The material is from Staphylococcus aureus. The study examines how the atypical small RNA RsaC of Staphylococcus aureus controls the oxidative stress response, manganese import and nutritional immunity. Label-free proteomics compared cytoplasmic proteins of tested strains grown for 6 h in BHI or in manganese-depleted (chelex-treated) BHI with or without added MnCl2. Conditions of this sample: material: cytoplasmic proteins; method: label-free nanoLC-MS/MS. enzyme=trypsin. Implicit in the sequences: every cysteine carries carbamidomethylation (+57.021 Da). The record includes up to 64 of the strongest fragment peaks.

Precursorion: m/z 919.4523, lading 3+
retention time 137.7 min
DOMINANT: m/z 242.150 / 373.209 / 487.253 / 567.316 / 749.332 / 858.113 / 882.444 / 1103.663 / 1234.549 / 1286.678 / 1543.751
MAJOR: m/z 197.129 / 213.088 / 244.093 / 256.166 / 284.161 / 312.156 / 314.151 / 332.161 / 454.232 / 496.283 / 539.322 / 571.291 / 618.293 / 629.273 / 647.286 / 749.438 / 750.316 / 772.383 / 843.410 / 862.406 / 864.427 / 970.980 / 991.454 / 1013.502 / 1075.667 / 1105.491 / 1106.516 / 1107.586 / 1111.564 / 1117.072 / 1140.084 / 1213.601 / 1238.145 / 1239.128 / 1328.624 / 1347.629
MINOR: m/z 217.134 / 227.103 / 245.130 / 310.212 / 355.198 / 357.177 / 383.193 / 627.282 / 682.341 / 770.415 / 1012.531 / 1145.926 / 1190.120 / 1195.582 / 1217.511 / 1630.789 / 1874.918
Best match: LAAPDVPSMPFSPVLENEIMMNPEK
ID confidence: 99%
Molecular formula: C122H194N28O38S3; Theoretical neutral mass: 2755.3271 Da; Intensity explained: 58%; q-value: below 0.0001; Neutral mass: 2755.335 Da; Residues the ladder does not order: L1-A3, P4-V6, P7-M9, P10-F11, P13-V14, P23-K25
Assignments: y(3) +PEK at 373.209; y(4) +N at 487.253; y(5) +M at 618.293; y(6) +M at 749.332; y(7) +I at 862.406; y(8) +E at 991.454; y(9) +N at 1105.491; y(10) +E at 1234.549; y(11) +L at 1347.629; y(13) +PV at 1543.751; y(13)++ at 772.383; y(14) +S at 1630.789; y(16) +PF at 1874.918; b(3) +LAA at 256.166; b(6) +PDV at 567.316; b(9) +PSM at 882.444; b(12) +PFS at 1213.601; y(3)-H2O at 355.198; y(10)-NH3 at 1217.511; b(9)-H2O at 864.427; b(12)-H2O at 1195.582; a(6) at 539.322; internal-VP at 197.129; internal-PD at 213.088; internal-PF-CO at 217.134; internal-PE at 227.103; internal-EN at 244.093; internal-PF at 245.130; internal-VPS at 284.161; internal-PVL at 310.212; internal-PDV at 312.156; internal-PFS-H2O at 314.151; internal-PFS at 332.161; internal-LEN at 357.177; internal-APDV at 383.193; internal-PDVPSM at 627.282; internal-PSMPFS at 647.286; internal-PVLENE at 682.341